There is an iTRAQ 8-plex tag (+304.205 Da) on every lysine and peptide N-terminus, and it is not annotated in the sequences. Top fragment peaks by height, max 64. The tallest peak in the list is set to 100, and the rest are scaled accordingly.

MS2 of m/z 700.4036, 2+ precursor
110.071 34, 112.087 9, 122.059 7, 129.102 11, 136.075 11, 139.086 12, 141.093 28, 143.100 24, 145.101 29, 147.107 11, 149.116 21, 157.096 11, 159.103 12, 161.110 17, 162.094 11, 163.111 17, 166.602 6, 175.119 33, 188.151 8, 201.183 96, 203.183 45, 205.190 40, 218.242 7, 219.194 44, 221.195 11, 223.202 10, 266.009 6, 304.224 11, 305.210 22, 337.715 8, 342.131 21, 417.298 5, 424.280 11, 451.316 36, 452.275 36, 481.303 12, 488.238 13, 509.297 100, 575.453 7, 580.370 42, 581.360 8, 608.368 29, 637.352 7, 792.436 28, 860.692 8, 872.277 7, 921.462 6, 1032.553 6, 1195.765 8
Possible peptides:
* FGVPEDK (prob. 0.75)
Neutral mass: 1398.793 Da
Peaks accounted for: tag ion = 305.210, a1 = 424.280, y1 = 451.316, b1 = 452.275, a2 = 481.303, b2 = 509.297, a3 = 580.370, b3 = 608.368, y4 = 792.436

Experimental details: The sample analysed here came from Phaeodactylum tricornutum. Cleavage enzyme: trypsin. Data were collected on LTQ Orbitrap Velos.